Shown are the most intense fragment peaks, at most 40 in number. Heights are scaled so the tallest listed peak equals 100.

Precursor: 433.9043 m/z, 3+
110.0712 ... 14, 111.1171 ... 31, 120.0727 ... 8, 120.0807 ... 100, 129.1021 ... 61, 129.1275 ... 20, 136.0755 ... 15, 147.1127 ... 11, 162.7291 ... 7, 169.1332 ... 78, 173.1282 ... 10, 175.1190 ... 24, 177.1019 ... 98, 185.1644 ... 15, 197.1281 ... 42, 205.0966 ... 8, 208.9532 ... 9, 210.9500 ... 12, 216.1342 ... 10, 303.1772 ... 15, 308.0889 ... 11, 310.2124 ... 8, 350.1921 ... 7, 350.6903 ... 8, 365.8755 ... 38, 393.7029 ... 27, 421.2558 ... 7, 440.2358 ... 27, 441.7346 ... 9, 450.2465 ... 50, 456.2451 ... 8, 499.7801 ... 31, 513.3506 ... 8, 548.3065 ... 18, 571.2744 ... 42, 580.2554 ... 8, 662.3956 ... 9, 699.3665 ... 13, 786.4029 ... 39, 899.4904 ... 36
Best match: GFPVLSKMHQR
Probability: 0.99
Formula: C58H94N18O14S | Precursor error: -0.5 ppm | Share of listed intensity explained: 74% | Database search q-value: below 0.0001 | Species: Homo sapiens | Observed mass: 1298.691 Da
Peak assignments: 110.0712 (imm(H)), 120.0807 (imm(F)), 169.1332 (int. PV-CO), 175.1190 (y1), 177.1019 (a2), 197.1281 (int. PV), 205.0966 (b2), 216.1342 (int. SK), 303.1772 (y2), 310.2124 (int. PVL), 350.1921 (y5(2+)), 365.8755 (y9(3+)), 393.7029 (y6(2+)), 440.2358 (y3), 441.7346 (y7-NH3(2+)), 450.2465 (y7(2+)), 499.7801 (y8(2+)), 548.3065 (y9(2+)), 571.2744 (y4), 699.3665 (y5), 786.4029 (y6), 899.4904 (y7)

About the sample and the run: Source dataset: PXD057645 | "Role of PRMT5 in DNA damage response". The sample derives from Homo sapiens. The digest was prepared with trypsin. Acquired on Orbitrap Exploris 240 with HCD.